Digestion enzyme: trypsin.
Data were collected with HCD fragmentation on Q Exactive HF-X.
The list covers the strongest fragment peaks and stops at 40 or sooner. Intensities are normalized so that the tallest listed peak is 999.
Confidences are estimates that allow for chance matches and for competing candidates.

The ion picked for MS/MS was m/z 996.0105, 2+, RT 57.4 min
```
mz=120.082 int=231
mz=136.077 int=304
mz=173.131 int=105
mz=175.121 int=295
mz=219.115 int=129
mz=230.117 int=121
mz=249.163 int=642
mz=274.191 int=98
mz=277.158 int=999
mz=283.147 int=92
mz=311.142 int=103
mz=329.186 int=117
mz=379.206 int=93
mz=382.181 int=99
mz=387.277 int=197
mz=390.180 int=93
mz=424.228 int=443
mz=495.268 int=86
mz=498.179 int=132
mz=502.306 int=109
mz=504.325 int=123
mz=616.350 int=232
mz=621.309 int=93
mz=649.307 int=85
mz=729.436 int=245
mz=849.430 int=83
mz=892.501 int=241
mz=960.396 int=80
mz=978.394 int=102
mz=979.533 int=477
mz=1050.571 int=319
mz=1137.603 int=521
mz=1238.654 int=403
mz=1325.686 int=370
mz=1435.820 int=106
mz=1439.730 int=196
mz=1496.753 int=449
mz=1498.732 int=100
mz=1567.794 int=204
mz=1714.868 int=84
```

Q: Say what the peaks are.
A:
b2 277.16
a2 249.16
y10 1137.60
y8 979.53
y14 1496.75
b3 424.23
y11 1238.65
y12 1325.69
y9 1050.57
imm(Y) 136.08
y1 175.12
y6 729.44
y7 892.50
y5 616.35
imm(F) 120.08
y15 1567.79
y3 387.28
y13 1439.73
FA internal 219.12
y4 502.31
YF internal 311.14
YFA internal 382.18
y2 274.19
FAGN internal 390.18
YF-28 internal 283.15
b4 495.27
b6-17 649.31
y16 1714.87

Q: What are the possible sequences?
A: IYFAGNSTSASYLNDLVR
Posterior probability: 99%

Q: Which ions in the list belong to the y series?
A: y1, y2, y3, y4, y5, y6, y7, y8, y9, y10, y11, y12, y13, y14, y15 and y16.

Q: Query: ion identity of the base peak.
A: You are looking at b2 at m/z 277.158, which corresponds to the first 2 residues (IY), charge 1+.

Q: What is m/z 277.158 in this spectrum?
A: The ion b2 gives the peak at m/z 277.158; it corresponds to the first 2 residues (IY), charge 1+.

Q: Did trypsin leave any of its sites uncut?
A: The peptide contains none.